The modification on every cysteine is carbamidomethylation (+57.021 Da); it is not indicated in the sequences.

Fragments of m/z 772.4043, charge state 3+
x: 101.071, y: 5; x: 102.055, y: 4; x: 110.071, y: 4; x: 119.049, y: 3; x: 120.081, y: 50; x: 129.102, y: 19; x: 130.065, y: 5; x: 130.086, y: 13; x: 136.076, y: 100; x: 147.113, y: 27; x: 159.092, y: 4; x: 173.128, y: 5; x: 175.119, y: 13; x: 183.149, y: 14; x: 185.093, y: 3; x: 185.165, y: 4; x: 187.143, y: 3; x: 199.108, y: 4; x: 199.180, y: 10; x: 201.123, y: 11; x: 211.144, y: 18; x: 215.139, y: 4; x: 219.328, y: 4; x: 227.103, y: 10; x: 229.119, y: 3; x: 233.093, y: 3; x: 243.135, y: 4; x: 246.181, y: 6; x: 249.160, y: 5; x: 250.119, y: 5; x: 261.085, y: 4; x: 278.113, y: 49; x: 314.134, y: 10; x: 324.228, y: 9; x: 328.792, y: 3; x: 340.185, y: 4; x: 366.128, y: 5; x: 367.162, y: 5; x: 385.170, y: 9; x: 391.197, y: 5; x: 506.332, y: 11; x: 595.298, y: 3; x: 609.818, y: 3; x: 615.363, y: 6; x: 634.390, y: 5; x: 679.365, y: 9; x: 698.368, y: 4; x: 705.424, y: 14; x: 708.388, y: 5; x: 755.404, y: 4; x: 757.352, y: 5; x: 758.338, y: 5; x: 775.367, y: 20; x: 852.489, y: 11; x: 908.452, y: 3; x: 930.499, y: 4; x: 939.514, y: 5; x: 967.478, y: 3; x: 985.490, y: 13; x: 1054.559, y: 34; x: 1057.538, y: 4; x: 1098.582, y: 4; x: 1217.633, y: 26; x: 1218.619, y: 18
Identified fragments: 101.071: imm(Q), 102.055: imm(E), 120.081: imm(F), 129.102: y1-H2O, 130.086: y1-NH3, 136.076: imm(Y), 147.113: y1, 183.149: internal LP-CO, 199.108: internal PE-CO, 211.144: internal LP, 227.103: internal PE, 246.181: y2, 250.119: a2, 261.085: b2-NH3, 278.113: b2, 314.134: internal PES, 324.228: internal PLI, 340.185: internal LPE, 366.128: internal YN[Deamidated]S, 385.170: internal PESA, 391.197: b3, 506.332: y4, 634.390: y5, 705.424: y6, 757.352: b7-H2O, 758.338: b7-NH3, 775.367: b7, 852.489: y7, 939.514: y8, 967.478: b9-H2O, 985.490: b9, 1054.559: y9, 1098.582: b10, 1217.633: y10
Candidates, best first:
#1 YNLPESAPLIYN[Deamidated]SFAQFLVK | confident, 99%
Modifications: deamidation on N12
Molecular formula: C111H163N23O31
Explained intensity: 77%
Bond coverage: 13 of 19
Organism: Homo sapiens
Order not shown by the fragments: Y1-N2, P4-A7, P8-L9, F17-L18

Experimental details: Species of origin: Homo sapiens. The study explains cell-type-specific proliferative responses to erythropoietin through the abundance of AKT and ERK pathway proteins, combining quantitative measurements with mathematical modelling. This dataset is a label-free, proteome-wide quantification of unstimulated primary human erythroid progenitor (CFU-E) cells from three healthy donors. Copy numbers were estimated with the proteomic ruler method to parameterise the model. Sample details: strain: primary erythroid progenitor (CFU-E) cells; material: whole cell lysate; clinical group: healthy donor; treatment: unstimulated, growth factor deprived; method: label-free LC-MS/MS, Q Exactive. Proteolysis: trypsin. Dissociation method: HCD.